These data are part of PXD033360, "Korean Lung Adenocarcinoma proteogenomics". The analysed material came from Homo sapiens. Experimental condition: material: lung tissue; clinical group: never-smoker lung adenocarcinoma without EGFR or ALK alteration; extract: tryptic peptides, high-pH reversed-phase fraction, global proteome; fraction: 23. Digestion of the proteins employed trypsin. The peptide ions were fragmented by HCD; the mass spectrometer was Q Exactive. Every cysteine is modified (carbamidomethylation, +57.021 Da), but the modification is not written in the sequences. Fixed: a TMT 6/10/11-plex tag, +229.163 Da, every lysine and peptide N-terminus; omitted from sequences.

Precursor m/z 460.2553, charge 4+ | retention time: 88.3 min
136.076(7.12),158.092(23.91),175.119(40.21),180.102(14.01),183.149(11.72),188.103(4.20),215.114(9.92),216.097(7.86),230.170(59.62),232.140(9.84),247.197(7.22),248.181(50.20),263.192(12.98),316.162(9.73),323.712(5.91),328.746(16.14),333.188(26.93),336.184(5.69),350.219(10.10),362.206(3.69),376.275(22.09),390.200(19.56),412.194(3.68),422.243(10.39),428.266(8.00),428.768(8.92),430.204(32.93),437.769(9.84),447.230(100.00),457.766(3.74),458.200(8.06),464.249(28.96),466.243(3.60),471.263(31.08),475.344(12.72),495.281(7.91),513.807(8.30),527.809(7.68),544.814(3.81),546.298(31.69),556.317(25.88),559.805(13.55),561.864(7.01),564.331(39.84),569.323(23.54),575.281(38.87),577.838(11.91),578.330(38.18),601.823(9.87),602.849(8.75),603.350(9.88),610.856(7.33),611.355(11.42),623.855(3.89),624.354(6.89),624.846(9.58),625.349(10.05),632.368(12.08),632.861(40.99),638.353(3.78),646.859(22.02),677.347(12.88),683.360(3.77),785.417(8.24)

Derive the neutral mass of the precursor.
With 1.00728 as the proton mass, (m/z − 1.00728) × 4 = 1836.992 Da.

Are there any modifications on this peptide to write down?
The answer is no.

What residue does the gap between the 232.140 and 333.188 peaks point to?
The residue matching the gap of 101.048 is threonine (T), residue mass 101.048.

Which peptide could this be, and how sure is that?
CGQPIRLTHVNTGR
Match confidence: 0.99

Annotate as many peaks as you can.
230.170,intact tag
175.119,y1
575.281,b3
578.330,b8^2+
430.204,y4-17
546.298,y5
471.263,b6^2+
333.188,y3
158.092,y1-17
569.323,b8-18^2+
646.859,b9^2+
390.200,b1
632.368,y11^2+
215.114,y2-17
232.140,y2
316.162,y3-17
785.417,b5
216.097,int. NT
527.809,b7^2+
188.103,int. NT-28
623.855,y11-17^2+
683.360,y6
362.206,a1

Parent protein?
Stromal cell-derived factor 2 (SDF2, Q99470), residues 88 to 101.